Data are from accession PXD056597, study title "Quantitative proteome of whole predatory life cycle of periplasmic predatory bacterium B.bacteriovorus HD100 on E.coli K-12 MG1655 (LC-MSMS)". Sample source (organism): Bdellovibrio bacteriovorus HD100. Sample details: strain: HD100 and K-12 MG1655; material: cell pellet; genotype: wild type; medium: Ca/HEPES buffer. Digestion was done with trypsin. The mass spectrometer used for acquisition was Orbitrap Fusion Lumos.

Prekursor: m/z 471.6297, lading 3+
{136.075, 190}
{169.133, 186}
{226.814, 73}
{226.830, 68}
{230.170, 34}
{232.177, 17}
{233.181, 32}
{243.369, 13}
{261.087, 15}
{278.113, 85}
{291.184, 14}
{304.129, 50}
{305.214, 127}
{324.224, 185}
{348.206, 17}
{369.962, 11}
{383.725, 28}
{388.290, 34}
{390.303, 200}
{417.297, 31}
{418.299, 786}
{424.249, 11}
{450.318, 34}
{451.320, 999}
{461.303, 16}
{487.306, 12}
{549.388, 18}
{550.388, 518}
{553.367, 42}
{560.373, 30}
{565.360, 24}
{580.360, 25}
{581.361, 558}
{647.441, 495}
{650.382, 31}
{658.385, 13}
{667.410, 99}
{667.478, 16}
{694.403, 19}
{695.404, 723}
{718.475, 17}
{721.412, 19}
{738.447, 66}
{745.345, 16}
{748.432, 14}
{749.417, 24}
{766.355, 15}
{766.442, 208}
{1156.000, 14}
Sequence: [TMTpro]-IYNAPVK[TMTpro]
Estimated confidence: firm, 99%
Close rivals: n/a
PTMs: a TMTpro tag on the N-terminus and a TMTpro tag on K7 | Elemental formula: C54[13C]14H111N11[15N]4O16 | Theoretical neutral mass: 1411.8684 Da | Error: -0.8 ppm | Precursor neutral mass: 1411.867 Da | Order taken from the database: none
Fragment assignments: immonium Y = 136.075, YN internal = 278.113, tag ion = 305.214, y3++ = 324.224, a1 = 390.303, b1 = 418.299, y1 = 451.320, y2 = 550.388, a2 = 553.367, b2 = 581.361, y3 = 647.441, a3 = 667.410, b3 = 695.404, y4 = 718.475, a4 = 738.447, b4-H2O = 748.432, b4-NH3 = 749.417, b4 = 766.442